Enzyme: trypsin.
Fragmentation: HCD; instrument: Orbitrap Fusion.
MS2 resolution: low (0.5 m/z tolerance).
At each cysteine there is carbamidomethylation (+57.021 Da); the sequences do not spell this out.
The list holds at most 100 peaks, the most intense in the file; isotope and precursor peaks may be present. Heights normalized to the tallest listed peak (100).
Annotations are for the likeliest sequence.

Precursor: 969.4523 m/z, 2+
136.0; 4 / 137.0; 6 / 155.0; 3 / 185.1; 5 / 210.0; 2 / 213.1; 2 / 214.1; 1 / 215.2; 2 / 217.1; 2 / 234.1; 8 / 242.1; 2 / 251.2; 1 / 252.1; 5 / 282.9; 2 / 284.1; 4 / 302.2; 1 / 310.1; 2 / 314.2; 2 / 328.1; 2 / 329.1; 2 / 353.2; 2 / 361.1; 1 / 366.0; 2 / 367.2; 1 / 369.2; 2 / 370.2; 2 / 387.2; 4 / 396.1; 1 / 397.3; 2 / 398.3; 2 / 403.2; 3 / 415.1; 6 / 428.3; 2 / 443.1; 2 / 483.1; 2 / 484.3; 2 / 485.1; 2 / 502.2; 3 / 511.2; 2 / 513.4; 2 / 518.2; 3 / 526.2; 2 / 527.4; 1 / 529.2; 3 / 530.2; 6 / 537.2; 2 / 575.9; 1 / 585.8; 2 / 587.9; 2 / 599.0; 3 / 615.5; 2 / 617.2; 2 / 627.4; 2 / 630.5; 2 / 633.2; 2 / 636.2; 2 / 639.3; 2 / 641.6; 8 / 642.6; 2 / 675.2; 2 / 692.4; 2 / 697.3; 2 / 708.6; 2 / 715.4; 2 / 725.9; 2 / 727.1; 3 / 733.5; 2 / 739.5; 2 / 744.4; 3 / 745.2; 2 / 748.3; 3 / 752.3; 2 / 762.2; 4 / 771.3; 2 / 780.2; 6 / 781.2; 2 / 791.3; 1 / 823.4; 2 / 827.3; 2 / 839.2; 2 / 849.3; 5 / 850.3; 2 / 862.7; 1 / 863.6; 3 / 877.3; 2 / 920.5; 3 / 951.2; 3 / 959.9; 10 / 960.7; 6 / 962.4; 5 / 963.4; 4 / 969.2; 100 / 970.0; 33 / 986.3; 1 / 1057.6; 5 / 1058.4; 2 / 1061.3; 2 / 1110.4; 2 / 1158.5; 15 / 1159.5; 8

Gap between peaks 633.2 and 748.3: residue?
The step is 115.1; aspartate (D) has residue mass 115.0 and matches it.

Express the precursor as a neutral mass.
1936.890 Da, obtained as 2 × (m/z − 1.00728).

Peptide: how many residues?
Its length is 16 residues.

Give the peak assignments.
y1 +K[+8.0142] 155.0, y2 +F 302.2, y3 +T 403.2, y4 +D 518.2, y5 +D 633.2, y6 +D 748.3, y7 +T 849.3, y8 +L 962.4, y10 +PV 1158.5, b2 +DK[+8.0142] 252.1, b3 +Y 415.1, b4 +D 530.2, b5 +S 617.2, b6 +Y 780.2, b7 +P 877.3, y1-H2O 137.0, y2-H2O 284.1, b2-H2O 234.1, b6-H2O 762.2, a3 387.2, a6 752.3, immonium Y 136.0, b6 isotope 781.2, y7 isotope 850.3, y8 isotope 963.4, y10 isotope 1159.5

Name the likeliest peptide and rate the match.
DK[+8.0142]YDSYPVLTDDDTFK[+8.0142] - almost certain, 99%

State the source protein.
Trehalose synthase complex regulatory subunit TSL1 (TSL1, P38427), residues 403 to 418.

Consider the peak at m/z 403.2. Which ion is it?
Ion: y3. m/z: 403.2. Corresponds to the last 3 residues (TFK), charge 1+.

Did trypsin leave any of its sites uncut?
None.

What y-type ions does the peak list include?
y1, y2, y3, y4, y5, y6, y7, y8 and y10.